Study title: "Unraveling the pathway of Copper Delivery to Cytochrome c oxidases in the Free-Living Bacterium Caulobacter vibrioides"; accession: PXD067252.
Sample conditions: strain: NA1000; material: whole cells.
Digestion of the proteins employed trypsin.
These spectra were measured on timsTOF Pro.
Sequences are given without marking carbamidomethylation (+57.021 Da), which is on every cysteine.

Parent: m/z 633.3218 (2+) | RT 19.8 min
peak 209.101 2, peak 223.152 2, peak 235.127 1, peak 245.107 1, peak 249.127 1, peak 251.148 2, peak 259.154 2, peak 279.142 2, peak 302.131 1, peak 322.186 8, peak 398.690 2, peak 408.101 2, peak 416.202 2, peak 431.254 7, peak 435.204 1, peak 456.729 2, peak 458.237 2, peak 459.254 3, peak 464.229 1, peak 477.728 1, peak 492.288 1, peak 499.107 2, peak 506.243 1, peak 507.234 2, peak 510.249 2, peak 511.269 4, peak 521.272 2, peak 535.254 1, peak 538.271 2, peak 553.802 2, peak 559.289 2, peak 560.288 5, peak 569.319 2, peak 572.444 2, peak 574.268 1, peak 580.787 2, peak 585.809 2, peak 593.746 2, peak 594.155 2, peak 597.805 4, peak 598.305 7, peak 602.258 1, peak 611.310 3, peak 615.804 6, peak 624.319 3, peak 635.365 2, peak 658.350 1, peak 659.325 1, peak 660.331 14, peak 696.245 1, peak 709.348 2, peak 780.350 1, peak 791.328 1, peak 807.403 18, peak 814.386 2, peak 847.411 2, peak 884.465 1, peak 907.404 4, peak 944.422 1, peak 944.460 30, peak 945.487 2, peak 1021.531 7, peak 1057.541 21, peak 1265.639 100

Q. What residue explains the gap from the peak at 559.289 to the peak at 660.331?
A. Measured gap 101.042 versus residue mass 101.048: a match to threonine (T).

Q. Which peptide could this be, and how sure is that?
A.
1) AHLHFTTGRPE - 99%

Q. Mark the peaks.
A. 209.10 is b(2), 322.19 is b(3), 431.25 is a(4), 458.24 is y(4), 459.25 is b(4), 511.27 is b(9)^2+, 559.29 is y(5), 597.81 is y(10)^2+, 624.32 is parent-H2O^2+, 660.33 is y(6), 807.40 is y(7), 847.41 is b(8)-H2O, 944.46 is y(8), 1021.53 is b(9), 1057.54 is y(9), 1265.64 is parent

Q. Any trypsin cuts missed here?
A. Zero missed sites.

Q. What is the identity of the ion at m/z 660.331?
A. That peak, m/z 660.331, is y(6): the last 6 residues (TTGRPE), charge 1+.